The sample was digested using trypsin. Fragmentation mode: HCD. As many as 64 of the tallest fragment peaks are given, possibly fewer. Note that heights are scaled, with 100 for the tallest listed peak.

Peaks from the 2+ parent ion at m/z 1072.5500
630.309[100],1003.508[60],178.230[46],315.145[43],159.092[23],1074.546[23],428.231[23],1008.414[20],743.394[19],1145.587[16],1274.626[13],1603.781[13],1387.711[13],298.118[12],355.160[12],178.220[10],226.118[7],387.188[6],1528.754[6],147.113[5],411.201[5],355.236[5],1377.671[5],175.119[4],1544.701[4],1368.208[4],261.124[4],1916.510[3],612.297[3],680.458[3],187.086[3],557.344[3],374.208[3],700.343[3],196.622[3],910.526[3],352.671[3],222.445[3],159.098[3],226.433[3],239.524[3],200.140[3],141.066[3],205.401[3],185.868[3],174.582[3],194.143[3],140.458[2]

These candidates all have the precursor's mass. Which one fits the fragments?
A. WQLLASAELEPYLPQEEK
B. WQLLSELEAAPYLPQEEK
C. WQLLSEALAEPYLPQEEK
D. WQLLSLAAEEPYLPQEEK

Chosen: B (WQLLSELEAAPYLPQEEK).

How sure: 0.99
Peak annotations: 147.113 y1, 159.092 immonium W, 226.118 internal PQ, 261.124 internal PY, 298.118 b2-NH3, 315.145 b2, 355.160 internal PQE, 355.236 internal QLL, 374.208 internal PYL, 387.188 y3-H2O, 411.201 b3-NH3, 428.231 b3, 612.297 y5-H2O, 630.309 y5, 743.394 y6, 1003.508 y8, 1074.546 y9, 1145.587 y10, 1274.626 y11, 1387.711 y12, 1603.781 y14